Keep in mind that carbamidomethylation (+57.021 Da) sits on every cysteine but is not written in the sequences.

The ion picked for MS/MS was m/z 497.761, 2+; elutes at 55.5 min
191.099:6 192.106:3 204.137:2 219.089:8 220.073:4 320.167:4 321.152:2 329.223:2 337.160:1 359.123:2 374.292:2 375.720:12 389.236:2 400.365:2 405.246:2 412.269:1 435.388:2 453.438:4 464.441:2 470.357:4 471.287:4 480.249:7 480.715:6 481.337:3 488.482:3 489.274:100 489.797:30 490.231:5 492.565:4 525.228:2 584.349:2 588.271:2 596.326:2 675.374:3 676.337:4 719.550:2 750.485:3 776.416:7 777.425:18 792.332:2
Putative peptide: AFTSVDGIGK (high, 90%)
Formula: C44H71N11O15 | Calculated monoisotopic mass: 993.5131 Da | Intensity explained: 42% | Backbone bonds with an ion: 4 of 9 | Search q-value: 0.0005 | Protein: ABC1 atypical kinase-like domain-containing protein (AB1Y20_015845, A0AB34JZP6) | Residues: 574-583 | Precursor neutral mass: 993.507 Da
Ions assigned: 204.14 = y2, 489.27 = y5, 675.37 = y7, 776.42 = y8, 320.17 = b3

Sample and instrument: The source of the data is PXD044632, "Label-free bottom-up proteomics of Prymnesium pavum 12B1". The specimen is from Prymnesium parvum. The sample: strain: 12B1; material: lyophilized cell pellet; extract: tryptic peptides (urea/SDS lysate). Digestion: trypsin. Fragment spectra were generated by CID and measured on Orbitrap Fusion.